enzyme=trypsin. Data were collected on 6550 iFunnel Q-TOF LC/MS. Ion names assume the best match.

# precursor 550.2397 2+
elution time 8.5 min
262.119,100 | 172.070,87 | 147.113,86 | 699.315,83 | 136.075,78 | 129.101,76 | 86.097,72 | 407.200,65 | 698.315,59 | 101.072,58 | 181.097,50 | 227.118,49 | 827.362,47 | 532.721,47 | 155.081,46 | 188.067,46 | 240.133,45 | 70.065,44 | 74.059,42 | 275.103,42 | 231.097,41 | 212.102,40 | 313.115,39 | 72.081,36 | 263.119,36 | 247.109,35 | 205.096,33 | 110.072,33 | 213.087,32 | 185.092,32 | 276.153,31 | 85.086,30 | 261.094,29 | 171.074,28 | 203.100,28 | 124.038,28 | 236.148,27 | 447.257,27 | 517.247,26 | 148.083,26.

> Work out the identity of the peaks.
147.113 y1
276.153 y2
407.200 y3
698.315 y5
827.362 y6
172.070 b2
129.101 y1-H2O
517.247 y4-H2O
74.059 imm(T)
101.072 imm(Q)
136.075 imm(Y)

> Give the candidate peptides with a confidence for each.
{"GNTEYQMEK": 0.99}